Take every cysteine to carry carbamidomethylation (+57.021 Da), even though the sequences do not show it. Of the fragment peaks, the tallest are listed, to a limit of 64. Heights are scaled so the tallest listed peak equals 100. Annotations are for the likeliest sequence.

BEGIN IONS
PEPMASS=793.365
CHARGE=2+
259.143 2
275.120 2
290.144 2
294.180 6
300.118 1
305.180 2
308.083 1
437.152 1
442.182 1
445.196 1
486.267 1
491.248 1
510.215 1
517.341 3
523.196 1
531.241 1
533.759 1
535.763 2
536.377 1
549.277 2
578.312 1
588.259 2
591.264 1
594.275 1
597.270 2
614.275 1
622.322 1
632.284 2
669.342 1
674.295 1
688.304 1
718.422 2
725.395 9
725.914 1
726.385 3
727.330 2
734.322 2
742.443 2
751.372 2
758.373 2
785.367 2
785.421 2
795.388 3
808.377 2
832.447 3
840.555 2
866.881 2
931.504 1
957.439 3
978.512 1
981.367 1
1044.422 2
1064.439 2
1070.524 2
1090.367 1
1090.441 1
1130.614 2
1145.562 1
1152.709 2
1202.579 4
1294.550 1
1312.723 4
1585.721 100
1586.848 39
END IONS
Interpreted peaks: 294.18 [y2], 531.24 [b4], 632.28 [b5], 1064.44 [b9], 734.32 [y6-H2O], 614.28 [b5-H2O], 1585.72 [precursor]
Suggested sequence: RNEMTTTDDLDFK
Confidence in the match: good, 90%
Also possible: none close
Modifications: none | Share of listed intensity explained: 45% | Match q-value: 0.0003 | Protein match: Inactive carboxypeptidase-like protein X2 (CPXM2, Q8N436) | Protein positions: 305-317 | Organism: Homo sapiens | Precursor neutral mass: 1584.715 Da

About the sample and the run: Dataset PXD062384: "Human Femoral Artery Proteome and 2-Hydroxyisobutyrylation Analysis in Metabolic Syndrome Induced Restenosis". The biological source of the sample is Homo sapiens. Cleaved with trypsin. Mass spectrometer used: timsTOF Pro. Fragment m/z values are singly charged equivalents where a charge could be assigned, and as recorded otherwise.